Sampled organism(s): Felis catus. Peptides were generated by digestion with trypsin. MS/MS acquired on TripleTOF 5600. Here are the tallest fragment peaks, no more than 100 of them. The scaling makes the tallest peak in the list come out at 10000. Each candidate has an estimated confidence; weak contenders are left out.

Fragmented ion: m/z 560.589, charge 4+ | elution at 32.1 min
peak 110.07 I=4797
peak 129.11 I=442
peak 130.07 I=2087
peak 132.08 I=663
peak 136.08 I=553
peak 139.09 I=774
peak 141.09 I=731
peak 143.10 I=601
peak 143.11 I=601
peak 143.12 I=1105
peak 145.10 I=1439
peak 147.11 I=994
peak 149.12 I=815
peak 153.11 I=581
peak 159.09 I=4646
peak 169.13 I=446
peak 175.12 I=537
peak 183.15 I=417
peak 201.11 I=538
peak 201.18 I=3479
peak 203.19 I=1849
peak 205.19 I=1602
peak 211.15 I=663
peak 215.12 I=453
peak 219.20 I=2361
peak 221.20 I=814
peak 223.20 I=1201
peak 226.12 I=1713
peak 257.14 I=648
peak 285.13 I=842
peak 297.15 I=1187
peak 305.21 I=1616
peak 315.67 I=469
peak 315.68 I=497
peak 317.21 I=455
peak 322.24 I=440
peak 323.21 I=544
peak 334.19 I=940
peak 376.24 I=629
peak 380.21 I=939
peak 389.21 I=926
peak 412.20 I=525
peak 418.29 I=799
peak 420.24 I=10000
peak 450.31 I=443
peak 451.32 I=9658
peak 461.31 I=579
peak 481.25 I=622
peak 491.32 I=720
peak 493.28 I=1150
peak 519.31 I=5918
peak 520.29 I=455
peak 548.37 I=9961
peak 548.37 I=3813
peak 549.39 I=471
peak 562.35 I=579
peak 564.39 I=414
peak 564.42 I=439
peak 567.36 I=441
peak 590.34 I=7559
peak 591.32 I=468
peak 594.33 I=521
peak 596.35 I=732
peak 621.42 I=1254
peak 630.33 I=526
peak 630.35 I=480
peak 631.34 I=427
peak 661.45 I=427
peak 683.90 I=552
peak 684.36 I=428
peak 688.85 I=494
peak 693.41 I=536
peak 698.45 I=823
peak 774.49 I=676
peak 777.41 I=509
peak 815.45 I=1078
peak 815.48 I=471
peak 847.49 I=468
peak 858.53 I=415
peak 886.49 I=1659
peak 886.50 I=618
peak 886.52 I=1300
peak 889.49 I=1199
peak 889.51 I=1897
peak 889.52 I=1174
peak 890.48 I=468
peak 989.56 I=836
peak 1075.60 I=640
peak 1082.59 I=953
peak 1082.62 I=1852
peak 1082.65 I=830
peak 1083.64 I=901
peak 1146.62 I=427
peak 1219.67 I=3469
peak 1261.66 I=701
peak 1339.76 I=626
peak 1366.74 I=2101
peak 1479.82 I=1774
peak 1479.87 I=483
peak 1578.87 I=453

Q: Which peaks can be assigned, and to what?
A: {"451.32": "y1+", "548.37": "y2+", "661.45": "y3+", "420.24": "b1+", "519.31": "b2+", "590.34": "b3+", "815.45": "b5+", "886.49": "b6+", "1082.62": "b8+", "1219.67": "b9+", "1366.74": "b10+", "1479.82": "b11+", "886.50": "b14-NH3++", "491.32": "a2+", "562.35": "a3+", "183.15": "internal IP-CO", "211.15": "internal IP", "226.12": "internal PQ", "257.14": "internal HF-CO", "285.13": "internal HF", "297.15": "internal APQ", "334.19": "internal PVH", "481.25": "internal PVHF", "493.28": "internal PQAPV", "693.41": "internal PVHFLV", "110.07": "Imm-H", "305.21": "whole tag"}

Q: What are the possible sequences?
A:
1) (+304.21)-DVAPQAPVHFLVIPK(+304.21) (very high)

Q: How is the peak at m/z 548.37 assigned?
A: The peak at m/z 548.37 is the ion y2+, which here means the last 2 residues (PK), charge 1+.

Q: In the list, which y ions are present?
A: y1, y2 and y3.